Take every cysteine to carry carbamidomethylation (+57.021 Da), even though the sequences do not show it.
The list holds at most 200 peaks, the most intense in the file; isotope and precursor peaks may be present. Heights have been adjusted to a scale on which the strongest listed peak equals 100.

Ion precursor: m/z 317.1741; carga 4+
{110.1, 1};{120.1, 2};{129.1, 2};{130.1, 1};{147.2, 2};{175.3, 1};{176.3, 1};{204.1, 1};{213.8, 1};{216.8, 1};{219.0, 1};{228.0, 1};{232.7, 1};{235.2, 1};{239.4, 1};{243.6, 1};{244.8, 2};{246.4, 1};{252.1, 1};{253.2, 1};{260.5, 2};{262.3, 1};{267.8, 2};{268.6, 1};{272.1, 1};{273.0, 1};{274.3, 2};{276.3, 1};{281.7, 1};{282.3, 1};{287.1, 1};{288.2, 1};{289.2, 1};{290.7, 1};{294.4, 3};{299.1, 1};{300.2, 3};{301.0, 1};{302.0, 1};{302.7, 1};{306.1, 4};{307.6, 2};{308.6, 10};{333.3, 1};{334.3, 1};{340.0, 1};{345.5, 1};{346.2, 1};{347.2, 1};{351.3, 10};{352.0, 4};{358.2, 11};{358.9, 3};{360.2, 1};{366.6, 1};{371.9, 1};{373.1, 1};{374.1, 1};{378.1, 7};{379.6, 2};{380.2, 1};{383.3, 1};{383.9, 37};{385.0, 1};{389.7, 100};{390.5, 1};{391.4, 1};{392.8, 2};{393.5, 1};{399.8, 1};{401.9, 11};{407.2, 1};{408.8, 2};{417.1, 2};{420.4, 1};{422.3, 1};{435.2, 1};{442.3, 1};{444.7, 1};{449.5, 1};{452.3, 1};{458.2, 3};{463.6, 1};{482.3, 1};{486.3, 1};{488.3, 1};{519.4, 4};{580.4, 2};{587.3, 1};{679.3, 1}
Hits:
- VNHLSGAVHFGK	very strong, 99%
Modifications: none | Precursor error: -0.3 ppm | Matched intensity: 61% | Bond coverage: 3 of 11 | Source protein: Eukaryotic translation initiation factor 3 subunit A (Os01g0120800, Q0JR43) | Location: 499-510 | Protein's organism: Oryza sativa | Measured neutral mass: 1264.667 Da | Order taken from the database: V1-L4, G6-A7, V8-K12
Identified fragments: b8²⁺ or y11³⁺ 389.7, y11-H2O³⁺ 383.9, y8²⁺ 401.9, y7²⁺ 358.2, y3 or b3 351.3, y5²⁺ 294.4

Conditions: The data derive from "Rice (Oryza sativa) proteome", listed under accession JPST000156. Material from Oryza sativa was analysed. Sample conditions: material: undifferentiated cultured cells; extract: tryptic digest. Digestion: trypsin. Spectrometer: LTQ Orbitrap. Fragment m/z values are accurate only to about 0.5.